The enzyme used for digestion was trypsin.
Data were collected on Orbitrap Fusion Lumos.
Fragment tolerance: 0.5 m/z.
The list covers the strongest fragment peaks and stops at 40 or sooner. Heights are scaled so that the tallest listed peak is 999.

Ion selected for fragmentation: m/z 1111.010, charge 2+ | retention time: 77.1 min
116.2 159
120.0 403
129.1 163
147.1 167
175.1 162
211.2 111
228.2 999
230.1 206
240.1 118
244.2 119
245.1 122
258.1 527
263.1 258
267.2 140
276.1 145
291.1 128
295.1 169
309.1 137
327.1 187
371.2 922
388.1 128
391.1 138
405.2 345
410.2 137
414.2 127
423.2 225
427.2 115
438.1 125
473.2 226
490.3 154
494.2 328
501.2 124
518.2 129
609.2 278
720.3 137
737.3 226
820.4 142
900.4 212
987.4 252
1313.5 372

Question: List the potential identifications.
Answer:
* INE(+14.02)FFDQPTQSYQDAFEK	0.90

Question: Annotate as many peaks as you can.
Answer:
mz,ion
120.0,Imm-F
129.1,y1-H2O
147.1,y1
211.2,b2-NH3
228.2,b2
258.1,y2-H2O
276.1,y2
371.2,b3
405.2,y3-H2O
423.2,y3
490.3,a4
494.2,y4
501.2,b4-NH3
518.2,b4
609.2,y5
720.3,y6-NH3
737.3,y6
900.4,y7
987.4,y8
1313.5,y11

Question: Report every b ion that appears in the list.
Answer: b2, b3 and b4.

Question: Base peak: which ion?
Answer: Ion b2 is the peak at m/z 228.2: the first 2 residues (IN), charge 1+.

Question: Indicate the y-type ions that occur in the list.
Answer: y1, y2, y3, y4, y5, y6, y7, y8 and y11.

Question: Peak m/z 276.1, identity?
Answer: What appears at m/z 276.1 is y2, namely the last 2 residues (EK), charge 1+.